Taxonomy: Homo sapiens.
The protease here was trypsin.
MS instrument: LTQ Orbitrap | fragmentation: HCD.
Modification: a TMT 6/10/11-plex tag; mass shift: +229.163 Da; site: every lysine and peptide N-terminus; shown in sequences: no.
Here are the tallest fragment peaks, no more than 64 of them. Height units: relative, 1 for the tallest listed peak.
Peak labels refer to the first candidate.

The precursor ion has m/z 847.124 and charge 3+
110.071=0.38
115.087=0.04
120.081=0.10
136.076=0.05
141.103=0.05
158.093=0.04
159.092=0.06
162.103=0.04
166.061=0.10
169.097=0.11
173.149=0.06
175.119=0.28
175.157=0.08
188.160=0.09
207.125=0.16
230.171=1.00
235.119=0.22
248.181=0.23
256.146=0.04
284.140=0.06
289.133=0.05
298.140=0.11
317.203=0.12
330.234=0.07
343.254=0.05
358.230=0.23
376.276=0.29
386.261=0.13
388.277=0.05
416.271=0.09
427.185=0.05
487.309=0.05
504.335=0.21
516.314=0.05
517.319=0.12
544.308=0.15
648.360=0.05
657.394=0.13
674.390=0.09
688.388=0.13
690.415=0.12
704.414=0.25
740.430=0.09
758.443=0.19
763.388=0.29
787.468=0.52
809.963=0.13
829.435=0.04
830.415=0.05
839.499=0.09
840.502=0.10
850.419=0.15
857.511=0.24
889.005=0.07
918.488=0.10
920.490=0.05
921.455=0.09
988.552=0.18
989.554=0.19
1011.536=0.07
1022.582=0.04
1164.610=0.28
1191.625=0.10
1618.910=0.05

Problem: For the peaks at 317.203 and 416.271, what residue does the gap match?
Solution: Difference 99.068, in line with valine (V) (residue mass 99.068).

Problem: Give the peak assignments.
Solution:
ion	m/z
y(1) +R	175.119
y(6)	704.414
y(8) +TD	920.490
y(10) +PF	1164.610
y(12) +PK	1618.910
y(12)^2+	809.963
y(14)^2+ +SA	889.005
b(1) +S	317.203
b(2) +V	416.271
b(3) +T	517.319
b(4) +M	648.360
b(5) +D	763.388
b(6) +S	850.419
b(7) +A	921.455
b(9)^2+ +PK	688.388
b(13)^2+	918.488
b(15)^2+ +VS	1011.536
y(1)-NH3	158.093
y(2)-NH3	289.133
a(2)	388.277
immonium F	120.081
tag ion	230.171

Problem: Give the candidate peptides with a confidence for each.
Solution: {"SVTMDSAPKPFTDVSIVMR": "almost certain, 99%"}

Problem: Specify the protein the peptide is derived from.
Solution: Intermembrane lipid transfer protein VPS13A (VPS13A, Q96RL7), residues 2673 to 2691.

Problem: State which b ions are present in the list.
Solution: b1, b2, b3, b4, b5, b6, b7, b9, b13 and b15.